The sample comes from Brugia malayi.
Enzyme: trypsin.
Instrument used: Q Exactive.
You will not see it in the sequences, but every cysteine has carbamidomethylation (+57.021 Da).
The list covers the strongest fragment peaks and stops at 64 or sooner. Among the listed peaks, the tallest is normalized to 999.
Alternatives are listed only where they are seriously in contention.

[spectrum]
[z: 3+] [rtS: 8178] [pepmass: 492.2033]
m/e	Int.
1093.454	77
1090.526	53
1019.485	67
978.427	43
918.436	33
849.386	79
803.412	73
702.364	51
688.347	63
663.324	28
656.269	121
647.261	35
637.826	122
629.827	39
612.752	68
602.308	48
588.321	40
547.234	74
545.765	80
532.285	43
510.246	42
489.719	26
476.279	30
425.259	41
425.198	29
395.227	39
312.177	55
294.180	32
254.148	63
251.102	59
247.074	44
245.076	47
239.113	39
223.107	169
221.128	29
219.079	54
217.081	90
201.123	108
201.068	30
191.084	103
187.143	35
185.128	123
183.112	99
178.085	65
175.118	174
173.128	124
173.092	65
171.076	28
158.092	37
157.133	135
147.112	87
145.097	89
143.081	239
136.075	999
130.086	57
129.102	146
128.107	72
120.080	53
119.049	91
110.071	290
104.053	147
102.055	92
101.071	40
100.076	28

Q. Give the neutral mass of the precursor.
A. 1473.588 Da = 3 × (m/z − 1.00728).

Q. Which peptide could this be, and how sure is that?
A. YSMDEGEMHTFK, 99%

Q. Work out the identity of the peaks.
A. 147.112 -> y1 +K; 294.180 -> y2 +F; 395.227 -> y3 +T; 532.285 -> y4 +H; 663.324 -> y5 +M; 849.386 -> y7 +GE; 425.198 -> y7^2; 978.427 -> y8 +E; 489.719 -> y8^2; 1093.454 -> y9 +D; 547.234 -> y9^2; 612.752 -> y10^2 +M; 656.269 -> y11^2 +S; 251.102 -> b2 +YS; 129.102 -> y1-H2O; 130.086 -> y1-NH3; 647.261 -> y11-H2O^2; 223.107 -> a2; 191.084 -> SM-CO internal; 201.068 -> SM-H2O internal; 217.081 -> DE-CO internal; 219.079 -> SM internal; 239.113 -> HT internal; 245.076 -> DE internal; 247.074 -> MD internal; 102.055 -> imm. E; 104.053 -> imm. M; 110.071 -> imm. H; 120.080 -> imm. F; 136.075 -> imm. Y
Probable second peptide in the scan: VTALATDTNYLHR (3+), giving 175.118 -> y1; 201.123 -> b2; 312.177 -> y2; 425.259 -> y3; 588.321 -> y4; 702.364 -> y5; 803.412 -> y6; 918.436 -> y7; 1019.485 -> y8; 1090.526 -> y9